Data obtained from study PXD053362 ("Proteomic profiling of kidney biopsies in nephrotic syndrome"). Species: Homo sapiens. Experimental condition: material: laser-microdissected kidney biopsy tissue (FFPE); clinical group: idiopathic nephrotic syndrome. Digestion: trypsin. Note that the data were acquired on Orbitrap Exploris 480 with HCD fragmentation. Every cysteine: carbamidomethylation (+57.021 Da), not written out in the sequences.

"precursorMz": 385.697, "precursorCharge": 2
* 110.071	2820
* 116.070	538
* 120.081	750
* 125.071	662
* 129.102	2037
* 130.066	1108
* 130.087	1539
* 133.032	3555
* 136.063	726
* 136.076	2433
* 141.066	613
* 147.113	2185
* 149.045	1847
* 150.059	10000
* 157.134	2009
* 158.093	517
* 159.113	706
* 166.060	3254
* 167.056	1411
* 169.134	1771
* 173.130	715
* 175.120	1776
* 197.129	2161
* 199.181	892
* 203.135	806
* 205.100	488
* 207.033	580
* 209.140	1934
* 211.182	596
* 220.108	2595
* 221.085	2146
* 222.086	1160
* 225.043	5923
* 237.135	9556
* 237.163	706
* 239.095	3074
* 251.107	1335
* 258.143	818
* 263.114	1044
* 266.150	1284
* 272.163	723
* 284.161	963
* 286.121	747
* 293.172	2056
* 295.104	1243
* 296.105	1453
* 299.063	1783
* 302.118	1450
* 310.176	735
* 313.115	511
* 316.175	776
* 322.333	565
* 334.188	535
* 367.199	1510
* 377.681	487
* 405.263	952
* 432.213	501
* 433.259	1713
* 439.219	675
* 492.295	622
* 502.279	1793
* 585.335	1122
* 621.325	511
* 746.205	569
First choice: VHPVSTM, high, 95%
Mods: none | Explained intensity: 32% | Bonds covered: 5 of 6 | Peptide ends: one end was not made by the enzyme | Order not fixed by the main ion series: V1-H2
Annotation: y1 150.059 | b2 237.135 | Imm-H 110.071 | a2 209.140 | b5-18 502.279 | b4 433.259 | y2 251.107 | internal-PVS-18 266.150 | internal-PVS 284.161 | a4 405.263 | b3-18 316.175 | b3 334.188